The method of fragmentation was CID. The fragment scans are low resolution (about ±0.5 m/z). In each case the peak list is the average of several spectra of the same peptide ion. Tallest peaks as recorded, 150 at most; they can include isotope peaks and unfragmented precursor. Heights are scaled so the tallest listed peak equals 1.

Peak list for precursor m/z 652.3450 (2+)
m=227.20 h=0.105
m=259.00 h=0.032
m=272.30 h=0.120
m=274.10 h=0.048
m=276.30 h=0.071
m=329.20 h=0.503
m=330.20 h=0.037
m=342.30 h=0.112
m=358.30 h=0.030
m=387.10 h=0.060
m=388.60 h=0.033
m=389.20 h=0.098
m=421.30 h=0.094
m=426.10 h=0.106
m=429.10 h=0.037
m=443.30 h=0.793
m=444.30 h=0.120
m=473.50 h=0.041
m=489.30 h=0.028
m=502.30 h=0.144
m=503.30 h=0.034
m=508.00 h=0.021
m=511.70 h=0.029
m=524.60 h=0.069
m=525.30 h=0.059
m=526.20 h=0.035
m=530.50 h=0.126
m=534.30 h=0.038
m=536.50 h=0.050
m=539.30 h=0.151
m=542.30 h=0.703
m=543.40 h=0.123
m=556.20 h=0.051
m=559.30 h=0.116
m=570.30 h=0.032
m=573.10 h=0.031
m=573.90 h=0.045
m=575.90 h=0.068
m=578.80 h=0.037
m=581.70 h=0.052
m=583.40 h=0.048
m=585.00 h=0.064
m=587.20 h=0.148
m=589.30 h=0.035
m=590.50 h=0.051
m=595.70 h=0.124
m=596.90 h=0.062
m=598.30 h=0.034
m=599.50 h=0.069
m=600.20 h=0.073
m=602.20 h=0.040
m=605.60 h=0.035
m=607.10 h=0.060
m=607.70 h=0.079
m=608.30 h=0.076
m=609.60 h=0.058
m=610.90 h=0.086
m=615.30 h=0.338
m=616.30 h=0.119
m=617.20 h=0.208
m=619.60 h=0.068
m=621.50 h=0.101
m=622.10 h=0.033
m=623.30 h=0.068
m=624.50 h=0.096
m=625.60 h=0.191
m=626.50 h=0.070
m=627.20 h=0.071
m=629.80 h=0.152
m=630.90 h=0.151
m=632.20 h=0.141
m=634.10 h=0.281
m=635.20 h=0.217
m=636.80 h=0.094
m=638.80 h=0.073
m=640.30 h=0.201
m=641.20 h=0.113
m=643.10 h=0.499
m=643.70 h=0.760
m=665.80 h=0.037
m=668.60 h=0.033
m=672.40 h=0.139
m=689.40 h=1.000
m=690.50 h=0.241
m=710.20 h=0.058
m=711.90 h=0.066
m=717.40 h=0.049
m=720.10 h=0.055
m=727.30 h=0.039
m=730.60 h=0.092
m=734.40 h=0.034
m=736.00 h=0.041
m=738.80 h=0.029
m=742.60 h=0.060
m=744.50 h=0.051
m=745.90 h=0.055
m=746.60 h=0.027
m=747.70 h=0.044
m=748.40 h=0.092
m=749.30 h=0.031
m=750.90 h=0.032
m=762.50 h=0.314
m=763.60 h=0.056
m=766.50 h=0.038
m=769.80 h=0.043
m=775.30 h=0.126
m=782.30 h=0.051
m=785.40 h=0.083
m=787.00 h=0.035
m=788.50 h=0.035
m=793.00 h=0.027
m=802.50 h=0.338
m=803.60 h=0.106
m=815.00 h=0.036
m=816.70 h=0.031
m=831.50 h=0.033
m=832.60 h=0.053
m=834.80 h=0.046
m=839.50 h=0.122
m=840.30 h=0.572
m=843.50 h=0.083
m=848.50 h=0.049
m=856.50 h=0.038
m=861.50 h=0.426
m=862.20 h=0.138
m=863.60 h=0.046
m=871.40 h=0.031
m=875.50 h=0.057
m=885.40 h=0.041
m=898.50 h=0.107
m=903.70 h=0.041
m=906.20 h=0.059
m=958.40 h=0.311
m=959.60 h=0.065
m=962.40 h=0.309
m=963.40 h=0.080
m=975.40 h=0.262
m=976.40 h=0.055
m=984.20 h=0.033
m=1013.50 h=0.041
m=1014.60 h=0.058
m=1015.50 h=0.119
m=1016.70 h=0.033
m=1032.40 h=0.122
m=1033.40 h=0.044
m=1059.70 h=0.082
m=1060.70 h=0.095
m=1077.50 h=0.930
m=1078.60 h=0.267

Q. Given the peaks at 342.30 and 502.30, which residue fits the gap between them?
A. Delta = 160.00; match: cysteine (C) with carbamidomethylation (residue mass 160.03).

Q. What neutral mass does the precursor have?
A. Neutral mass = 2 × (m/z − 1.00728) = 1302.675 Da.

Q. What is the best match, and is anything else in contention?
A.
#1 ILDC[Carbamidomethyl]LFVNGPR [very high]

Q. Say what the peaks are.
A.
227.20,b(2)+
329.20,y(3)+
342.30,b(3)+
443.30,y(4)+
444.30,y(4)+ isotope
502.30,b(4)+
503.30,b(4)+ isotope
525.30,y(5)-NH3+
539.30,y(9)++
542.30,y(5)+
543.40,y(5)+ isotope
615.30,b(5)+
616.30,b(5)+ isotope
643.70,precursor-H2O++
672.40,y(6)-NH3+
689.40,y(6)+
690.50,y(6)+ isotope
762.50,b(6)+
763.60,b(6)+ isotope
785.40,y(7)-NH3+
802.50,y(7)+
803.60,y(7)+ isotope
843.50,b(7)-H2O+
861.50,b(7)+
962.40,y(8)+
963.40,y(8)+ isotope
975.40,b(8)+
976.40,b(8)+ isotope
1014.60,b(9)-H2O+
1015.50,b(9)-NH3+
1032.40,b(9)+
1033.40,b(9)+ isotope
1077.50,y(9)+
1078.60,y(9)+ isotope

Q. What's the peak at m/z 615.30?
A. mz=615.30; ion=b(5)+; description=the first 5 residues (ILDCL), charge 1+

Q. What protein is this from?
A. GTPase-activating protein gyp2 (gyp2, O94711), residues 396 to 406.

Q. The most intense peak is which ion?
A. The ion y(6)+ gives the peak at m/z 689.40; it corresponds to the last 6 residues (FVNGPR), charge 1+.